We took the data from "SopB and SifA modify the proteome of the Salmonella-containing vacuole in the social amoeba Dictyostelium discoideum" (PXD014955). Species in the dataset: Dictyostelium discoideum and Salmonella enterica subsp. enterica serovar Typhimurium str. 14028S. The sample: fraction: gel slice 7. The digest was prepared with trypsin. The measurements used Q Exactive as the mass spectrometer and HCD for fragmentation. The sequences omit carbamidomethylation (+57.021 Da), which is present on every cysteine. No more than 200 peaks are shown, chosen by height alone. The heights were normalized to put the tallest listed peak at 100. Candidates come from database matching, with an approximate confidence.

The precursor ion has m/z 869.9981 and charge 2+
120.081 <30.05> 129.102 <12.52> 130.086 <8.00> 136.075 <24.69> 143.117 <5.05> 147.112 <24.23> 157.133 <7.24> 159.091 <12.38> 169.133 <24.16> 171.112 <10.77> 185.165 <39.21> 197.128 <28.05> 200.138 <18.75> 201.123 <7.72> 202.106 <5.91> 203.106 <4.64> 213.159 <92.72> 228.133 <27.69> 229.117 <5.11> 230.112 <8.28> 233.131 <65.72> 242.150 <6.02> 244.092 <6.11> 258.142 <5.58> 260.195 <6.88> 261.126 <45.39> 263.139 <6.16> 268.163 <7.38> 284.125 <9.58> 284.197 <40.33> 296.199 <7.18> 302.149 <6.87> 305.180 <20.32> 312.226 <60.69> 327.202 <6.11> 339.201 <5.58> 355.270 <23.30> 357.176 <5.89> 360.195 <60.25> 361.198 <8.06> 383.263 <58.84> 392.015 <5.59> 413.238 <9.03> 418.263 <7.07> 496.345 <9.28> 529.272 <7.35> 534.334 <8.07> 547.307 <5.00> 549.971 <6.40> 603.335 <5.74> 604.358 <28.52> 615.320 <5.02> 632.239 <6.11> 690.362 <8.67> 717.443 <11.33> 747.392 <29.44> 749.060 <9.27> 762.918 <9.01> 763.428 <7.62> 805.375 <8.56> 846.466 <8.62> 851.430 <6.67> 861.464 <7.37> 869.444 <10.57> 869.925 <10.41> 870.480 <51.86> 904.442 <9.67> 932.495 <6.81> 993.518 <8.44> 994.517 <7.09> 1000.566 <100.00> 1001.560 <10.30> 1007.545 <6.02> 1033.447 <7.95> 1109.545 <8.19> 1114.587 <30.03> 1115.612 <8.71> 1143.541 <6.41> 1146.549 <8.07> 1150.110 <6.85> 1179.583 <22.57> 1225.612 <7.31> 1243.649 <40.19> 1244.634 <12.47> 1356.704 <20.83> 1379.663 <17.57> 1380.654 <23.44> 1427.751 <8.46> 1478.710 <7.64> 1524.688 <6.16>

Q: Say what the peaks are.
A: y1-H2O at 129.10 | y1-NH3 at 130.09 | y1 at 147.11 | a2 at 185.17 | y2-H2O at 200.14 | y2-NH3 at 201.12 | b2 at 213.16 | internal IVA at 284.20 | y3 at 305.18 | b3 at 312.23 | a4 at 355.27 | internal IEN at 357.18 | b4 at 383.26 | internal VAIE at 413.24 | y4 at 418.26 | b5 at 496.35 | y6 at 604.36 | y7 at 717.44 | y10 at 1000.57 | y11 at 1114.59 | y12 at 1243.65 | y13 at 1356.70 | y14 at 1427.75

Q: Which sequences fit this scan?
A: VIVAIENPADISVISAK (99%)